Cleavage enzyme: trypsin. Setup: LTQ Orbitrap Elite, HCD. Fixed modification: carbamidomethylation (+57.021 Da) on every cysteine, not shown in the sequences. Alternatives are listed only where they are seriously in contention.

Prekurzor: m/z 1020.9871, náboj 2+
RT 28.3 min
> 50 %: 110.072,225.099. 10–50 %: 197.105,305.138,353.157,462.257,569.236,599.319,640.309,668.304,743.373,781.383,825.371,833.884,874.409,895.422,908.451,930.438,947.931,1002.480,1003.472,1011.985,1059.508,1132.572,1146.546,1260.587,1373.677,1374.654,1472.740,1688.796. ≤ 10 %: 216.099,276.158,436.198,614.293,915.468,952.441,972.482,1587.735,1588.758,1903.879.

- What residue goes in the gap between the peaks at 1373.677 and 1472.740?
  A gap of 99.063 fits valine (V), residue mass 99.068.

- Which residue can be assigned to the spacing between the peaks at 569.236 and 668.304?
  Taking the difference yields 99.068, in agreement with valine (V), residue mass 99.068.

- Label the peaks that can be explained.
  110.072  immonium H
197.105  a2
216.099  internal SQ
225.099  b2
276.158  y2
353.157  b3
436.198  b4-H2O
462.257  y4
569.236  b5
599.319  y5
640.309  a6
668.304  b6
743.373  y7
781.383  b7
825.371  b16-NH3(2+)
833.884  b16(2+)
874.409  b17-H2O(2+)
895.422  b8
947.931  b18(2+)
952.441  y18(2+)
972.482  y9
1011.985  prec-H2O(2+)
1059.508  y10
1146.546  y11
1260.587  y12
1373.677  y13
1472.740  y14
1587.735  y15
1688.796  y16
1903.879  y18

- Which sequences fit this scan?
  HSQTDVINSSTQGSHSVEK
ID confidence: near certain

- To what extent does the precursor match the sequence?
  From the calculated m/z, 1020.9827, an error of +4.3 ppm follows.